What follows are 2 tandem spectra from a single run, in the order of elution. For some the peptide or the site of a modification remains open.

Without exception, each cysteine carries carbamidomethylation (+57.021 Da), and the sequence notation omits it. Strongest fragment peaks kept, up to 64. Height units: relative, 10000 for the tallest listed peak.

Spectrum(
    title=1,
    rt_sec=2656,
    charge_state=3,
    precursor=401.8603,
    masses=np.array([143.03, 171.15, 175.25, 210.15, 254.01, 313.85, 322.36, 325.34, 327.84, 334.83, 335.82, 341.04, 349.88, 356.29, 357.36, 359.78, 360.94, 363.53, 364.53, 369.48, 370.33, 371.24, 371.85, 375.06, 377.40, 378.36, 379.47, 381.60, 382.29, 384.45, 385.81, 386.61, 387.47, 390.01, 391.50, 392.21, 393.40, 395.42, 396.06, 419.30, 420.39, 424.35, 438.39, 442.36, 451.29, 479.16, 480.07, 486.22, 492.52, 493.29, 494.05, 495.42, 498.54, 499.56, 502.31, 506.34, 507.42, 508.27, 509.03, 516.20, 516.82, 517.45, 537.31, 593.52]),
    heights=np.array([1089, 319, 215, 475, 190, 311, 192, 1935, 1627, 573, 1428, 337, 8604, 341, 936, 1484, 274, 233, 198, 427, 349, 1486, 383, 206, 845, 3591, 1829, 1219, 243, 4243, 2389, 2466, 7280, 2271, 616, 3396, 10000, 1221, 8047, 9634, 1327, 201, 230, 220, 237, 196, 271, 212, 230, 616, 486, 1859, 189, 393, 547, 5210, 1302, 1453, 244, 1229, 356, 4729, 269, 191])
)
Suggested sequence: none found

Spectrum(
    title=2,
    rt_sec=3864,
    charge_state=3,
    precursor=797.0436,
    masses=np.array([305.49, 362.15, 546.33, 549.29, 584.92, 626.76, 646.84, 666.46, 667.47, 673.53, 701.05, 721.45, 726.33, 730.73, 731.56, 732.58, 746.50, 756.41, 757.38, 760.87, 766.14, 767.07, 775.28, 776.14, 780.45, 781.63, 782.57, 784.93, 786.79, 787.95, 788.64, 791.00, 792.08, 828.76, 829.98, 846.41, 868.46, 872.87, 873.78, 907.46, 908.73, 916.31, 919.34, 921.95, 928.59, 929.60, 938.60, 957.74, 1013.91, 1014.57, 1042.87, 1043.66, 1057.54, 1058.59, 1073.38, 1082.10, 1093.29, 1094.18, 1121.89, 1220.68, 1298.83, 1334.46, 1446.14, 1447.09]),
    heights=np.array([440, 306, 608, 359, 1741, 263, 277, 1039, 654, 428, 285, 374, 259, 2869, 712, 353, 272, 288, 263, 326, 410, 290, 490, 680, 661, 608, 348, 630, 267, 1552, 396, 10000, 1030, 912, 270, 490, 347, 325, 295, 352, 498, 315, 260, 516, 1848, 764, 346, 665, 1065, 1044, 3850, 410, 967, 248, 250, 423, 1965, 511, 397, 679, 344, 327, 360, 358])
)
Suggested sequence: none found

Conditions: Conditions of this sample: organism: Glycine max. Digestion of the proteins employed trypsin. Acquisition instrument: LTQ Orbitrap. Expect fragment mass errors of up to 0.5 m/z.